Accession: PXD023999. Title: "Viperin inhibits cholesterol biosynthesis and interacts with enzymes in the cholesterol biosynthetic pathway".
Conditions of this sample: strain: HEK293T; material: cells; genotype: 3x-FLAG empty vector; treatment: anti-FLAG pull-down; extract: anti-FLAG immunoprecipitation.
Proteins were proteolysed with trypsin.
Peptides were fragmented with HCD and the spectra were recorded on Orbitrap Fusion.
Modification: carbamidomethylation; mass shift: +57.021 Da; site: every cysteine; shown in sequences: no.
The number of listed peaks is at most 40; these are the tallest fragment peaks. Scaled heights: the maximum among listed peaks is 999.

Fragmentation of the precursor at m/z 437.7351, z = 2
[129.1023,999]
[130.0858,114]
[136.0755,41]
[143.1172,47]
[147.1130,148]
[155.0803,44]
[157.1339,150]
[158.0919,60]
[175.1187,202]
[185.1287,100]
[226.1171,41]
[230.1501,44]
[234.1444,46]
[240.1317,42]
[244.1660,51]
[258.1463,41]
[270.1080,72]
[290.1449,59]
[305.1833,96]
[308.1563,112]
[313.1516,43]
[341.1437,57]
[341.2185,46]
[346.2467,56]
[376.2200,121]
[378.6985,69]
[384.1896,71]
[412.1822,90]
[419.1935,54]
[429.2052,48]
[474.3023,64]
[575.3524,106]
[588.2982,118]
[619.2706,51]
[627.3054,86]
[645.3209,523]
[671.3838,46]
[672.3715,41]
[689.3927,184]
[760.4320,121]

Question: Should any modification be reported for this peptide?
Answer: Negative.

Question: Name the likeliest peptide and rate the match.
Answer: TKGPDAASK
Confidence: 99%
Other contenders: none

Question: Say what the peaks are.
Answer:
147.11 y(1)
234.14 y(2)
305.18 y(3)
376.22 y(4)
588.30 y(6)
645.32 y(7)
230.15 b(2)
129.10 y(1)-H2O
130.09 y(1)-NH3
627.31 y(7)-H2O
378.70 y(8)-NH3++
270.11 internal GPD
341.14 internal GPDA